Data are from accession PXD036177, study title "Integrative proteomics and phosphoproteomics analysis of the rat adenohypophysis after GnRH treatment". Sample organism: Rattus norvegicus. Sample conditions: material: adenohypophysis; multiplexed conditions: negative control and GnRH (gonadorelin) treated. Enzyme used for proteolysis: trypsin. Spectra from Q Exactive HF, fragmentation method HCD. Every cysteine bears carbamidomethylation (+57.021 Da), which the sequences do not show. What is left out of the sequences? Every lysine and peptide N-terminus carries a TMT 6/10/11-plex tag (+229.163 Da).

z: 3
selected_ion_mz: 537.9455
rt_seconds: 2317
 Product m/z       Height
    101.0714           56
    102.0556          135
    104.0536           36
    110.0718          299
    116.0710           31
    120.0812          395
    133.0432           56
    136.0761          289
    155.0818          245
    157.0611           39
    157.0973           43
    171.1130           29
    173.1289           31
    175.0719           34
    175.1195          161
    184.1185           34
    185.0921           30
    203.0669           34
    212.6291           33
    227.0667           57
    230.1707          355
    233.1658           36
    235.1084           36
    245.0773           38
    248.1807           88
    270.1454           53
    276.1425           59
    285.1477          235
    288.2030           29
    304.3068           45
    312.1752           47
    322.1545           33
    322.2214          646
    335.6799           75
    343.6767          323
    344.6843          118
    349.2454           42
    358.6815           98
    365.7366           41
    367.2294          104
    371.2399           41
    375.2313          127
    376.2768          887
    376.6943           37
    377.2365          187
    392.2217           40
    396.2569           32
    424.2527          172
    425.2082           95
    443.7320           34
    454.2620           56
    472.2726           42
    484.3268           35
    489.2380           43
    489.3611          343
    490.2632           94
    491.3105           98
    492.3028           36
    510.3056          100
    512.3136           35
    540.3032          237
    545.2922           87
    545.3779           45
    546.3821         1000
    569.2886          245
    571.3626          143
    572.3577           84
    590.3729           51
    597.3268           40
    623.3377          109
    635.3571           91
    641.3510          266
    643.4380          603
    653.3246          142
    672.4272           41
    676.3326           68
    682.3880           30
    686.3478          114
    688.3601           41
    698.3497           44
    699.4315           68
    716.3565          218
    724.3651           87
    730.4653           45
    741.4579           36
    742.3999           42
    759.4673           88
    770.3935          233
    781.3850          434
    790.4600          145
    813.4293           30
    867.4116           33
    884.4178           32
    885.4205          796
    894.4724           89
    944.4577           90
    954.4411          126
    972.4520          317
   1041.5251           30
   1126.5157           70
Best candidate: GHFDYQSLLM(+15.99)R
Assignment confidence: very likely, 95%
PTMs: oxidation on M10
Molecular formula: C69[13C]4H111N18[15N]O20S
Precursor mass error: +4.3 ppm
Explained intensity: 19%
Bond coverage: 6 of 10
Protein: Ubiquitin-conjugating enzyme E2 Z (Ube2z, Q3B7D1)
Measured neutral mass: 1610.815 Da
Order not fixed by the main ion series: G1-H2, F3-D4, S7-L9
Annotation: [(175.1195, "y1"), (322.1545, "y2"), (635.3571, "y5"), (424.2527, "b2"), (212.6291, "b2 2+"), (686.3478, "b4"), (343.6767, "b4 2+"), (425.2082, "b5 2+"), (489.2380, "b6 2+"), (371.2399, "y3-CH4SO"), (484.3268, "y4-CH4SO"), (396.2569, "a2"), (101.0714, "Q immonium"), (104.0536, "M immonium"), (110.0718, "H immonium"), (120.0812, "F immonium"), (136.0761, "Y immonium"), (230.1707, "tag ion")]